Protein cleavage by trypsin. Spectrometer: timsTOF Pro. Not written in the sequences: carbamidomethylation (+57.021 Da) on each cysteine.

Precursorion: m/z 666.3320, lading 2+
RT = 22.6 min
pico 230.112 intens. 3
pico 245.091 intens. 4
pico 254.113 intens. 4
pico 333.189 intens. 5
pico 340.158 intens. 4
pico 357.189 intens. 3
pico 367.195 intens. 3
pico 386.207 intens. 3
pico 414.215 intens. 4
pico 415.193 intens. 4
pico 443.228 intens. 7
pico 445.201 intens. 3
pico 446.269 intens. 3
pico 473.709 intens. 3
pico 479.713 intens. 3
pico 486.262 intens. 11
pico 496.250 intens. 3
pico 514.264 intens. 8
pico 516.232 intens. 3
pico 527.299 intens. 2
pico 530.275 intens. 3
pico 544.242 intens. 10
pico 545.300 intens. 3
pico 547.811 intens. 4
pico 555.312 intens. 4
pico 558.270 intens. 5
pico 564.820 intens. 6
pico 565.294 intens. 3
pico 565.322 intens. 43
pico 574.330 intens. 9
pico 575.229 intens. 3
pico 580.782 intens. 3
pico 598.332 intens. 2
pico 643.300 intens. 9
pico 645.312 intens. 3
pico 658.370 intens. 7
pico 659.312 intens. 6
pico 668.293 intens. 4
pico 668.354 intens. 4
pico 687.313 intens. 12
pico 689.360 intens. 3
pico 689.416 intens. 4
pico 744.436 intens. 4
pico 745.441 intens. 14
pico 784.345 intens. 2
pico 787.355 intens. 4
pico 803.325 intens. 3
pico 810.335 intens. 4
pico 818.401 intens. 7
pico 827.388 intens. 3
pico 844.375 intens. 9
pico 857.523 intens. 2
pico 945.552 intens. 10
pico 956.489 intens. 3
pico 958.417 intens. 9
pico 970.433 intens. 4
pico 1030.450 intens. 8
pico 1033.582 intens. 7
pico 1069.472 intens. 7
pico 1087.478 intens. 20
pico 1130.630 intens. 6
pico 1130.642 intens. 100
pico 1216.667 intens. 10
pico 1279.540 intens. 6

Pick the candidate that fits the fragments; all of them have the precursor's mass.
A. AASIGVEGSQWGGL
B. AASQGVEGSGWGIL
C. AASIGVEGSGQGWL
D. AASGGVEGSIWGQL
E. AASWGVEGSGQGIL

The answer is B. Matched fragment ions of the b and y series: 1 for A, 11 for B, 1 for C, 2 for D and 4 for E.

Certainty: confident, 99%
Annotated peaks: {"b(3)": 230.112, "b(4)-H2O": 340.158, "b(5)": 415.193, "a(6)": 486.262, "b(6)-H2O": 496.250, "b(6)": 514.264, "y(5)": 545.300, "b(7)": 643.300, "y(7)": 689.360, "b(9)": 787.355, "y(8)": 818.401, "b(10)": 844.375, "y(10)-H2O": 956.489, "b(11)": 1030.450, "b(12)-H2O": 1069.472, "b(12)": 1087.478}